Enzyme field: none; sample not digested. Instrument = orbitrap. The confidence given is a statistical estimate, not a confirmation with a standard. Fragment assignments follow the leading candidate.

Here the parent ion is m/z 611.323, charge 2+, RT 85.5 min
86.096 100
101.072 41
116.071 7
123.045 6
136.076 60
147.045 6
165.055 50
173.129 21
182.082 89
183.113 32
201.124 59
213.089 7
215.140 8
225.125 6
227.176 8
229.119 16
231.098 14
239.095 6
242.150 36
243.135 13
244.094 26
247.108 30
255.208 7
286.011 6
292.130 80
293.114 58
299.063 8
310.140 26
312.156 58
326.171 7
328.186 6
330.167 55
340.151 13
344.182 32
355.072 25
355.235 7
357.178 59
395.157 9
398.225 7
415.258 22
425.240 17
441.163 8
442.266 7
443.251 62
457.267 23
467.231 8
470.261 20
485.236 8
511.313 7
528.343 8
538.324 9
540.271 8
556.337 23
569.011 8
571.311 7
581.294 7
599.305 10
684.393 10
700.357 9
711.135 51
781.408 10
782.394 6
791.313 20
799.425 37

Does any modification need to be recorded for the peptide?
No, there is none to report.

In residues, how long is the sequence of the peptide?
10 residues in total.

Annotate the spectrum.
86.096 immonium L/I
182.082 y1
292.130 y2-H2O
443.251 b4
136.076 immonium Y
201.124 b2
357.178 internal LQD
312.156 b3-H2O
293.114 y2-NH3
330.167 b3
101.072 immonium Q
799.425 b7
242.150 internal LQ
344.182 internal TEI
183.113 b2-H2O
244.094 internal QD
310.140 y2
556.337 b5
457.267 internal TEIL
415.258 a4
173.129 a2
470.261 internal ILQD
425.240 b4-H2O
229.119 internal DI
231.098 internal TE
243.135 internal EI
684.393 b6
781.408 b7-H2O
538.324 b5-H2O
227.176 internal IL
215.140 internal EI-CO
528.343 a5
485.236 internal QDIQ
355.235 internal ILQ
213.089 internal TE-H2O
326.171 internal TEI-H2O
225.125 internal EI-H2O
782.394 b7-NH3

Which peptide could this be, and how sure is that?
VTEILQDIQY (99%)

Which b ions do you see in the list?
b2, b3, b4, b5, b6 and b7.